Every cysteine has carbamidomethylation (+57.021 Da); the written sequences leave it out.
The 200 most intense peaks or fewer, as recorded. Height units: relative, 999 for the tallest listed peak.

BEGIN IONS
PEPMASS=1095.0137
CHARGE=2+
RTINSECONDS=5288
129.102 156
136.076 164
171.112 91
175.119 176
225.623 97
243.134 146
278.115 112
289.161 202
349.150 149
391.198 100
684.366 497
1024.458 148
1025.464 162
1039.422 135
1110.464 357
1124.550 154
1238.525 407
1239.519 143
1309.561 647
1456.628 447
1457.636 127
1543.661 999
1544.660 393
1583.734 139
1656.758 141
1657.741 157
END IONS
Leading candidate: ALYNALSFAQANFNNDMER (probable, 90%)
Mods: none
Formula: C95H141N27O31S
Monoisotopic mass: 2188.0008 Da
Intensity explained: 70%
Cleavages seen: 8 of 18
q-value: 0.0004
Protein match: Importin N-terminal domain-containing protein (LOC101263498, A0A3Q7FMV9)
Residues: 199-217
Protein's organism: Solanum lycopersicum
Precursor neutral mass: 2188.013 Da
Fragment ions: imm(Y) (136.076); y1 (175.119); internal YN (278.115); internal YNA (349.150); internal LYN (391.198); y8 (1039.422); y9 (1110.464); y10 (1238.525); y10 isotope (1239.519); y11 (1309.561); y12 (1456.628); y12 isotope (1457.636); y13 (1543.661); y13 isotope (1544.660); y14 (1656.758)

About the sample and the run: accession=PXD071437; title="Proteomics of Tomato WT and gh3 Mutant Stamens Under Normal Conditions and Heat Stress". This one is from Solanum lycopersicum. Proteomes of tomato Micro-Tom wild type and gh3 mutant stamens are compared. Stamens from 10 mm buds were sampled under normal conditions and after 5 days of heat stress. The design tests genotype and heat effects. Sample details: strain: Micro-Tom; material: stamens from 10 mm floral buds. Protease for the digest: trypsin. The instrument used was Q Exactive.